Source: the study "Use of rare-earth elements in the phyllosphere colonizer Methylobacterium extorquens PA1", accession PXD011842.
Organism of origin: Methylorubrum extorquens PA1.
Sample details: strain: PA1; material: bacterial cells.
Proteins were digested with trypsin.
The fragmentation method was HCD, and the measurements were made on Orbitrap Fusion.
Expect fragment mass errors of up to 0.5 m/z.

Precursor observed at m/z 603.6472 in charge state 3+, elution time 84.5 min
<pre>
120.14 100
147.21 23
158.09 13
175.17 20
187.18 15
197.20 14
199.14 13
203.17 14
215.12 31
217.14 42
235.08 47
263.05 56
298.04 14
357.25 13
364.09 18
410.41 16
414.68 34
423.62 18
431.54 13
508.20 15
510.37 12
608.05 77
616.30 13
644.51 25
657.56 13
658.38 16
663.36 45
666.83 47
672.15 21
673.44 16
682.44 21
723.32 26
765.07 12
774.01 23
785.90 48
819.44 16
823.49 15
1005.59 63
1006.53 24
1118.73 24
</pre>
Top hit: FDTLTLLADHMQIYK
Match confidence: 99%
Elemental formula: C83H129N19O24S
Mass error: +1.1 ppm
Explained intensity: 50%
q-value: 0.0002
Species: Methylorubrum extorquens
Annotation: {"immonium F": 120.14, "y1": 147.21, "a2": 235.08, "b2": 263.05, "b3": 364.09, "y6 2+": 410.41, "y10 2+": 616.30, "y11 2+": 666.83, "b6-H2O": 673.44, "y5": 682.44, "y12 2+": 723.32, "y13-H2O 2+": 765.07, "y13 2+": 774.01, "y6": 819.44, "y8": 1005.59, "y8 isotope": 1006.53, "y9": 1118.73}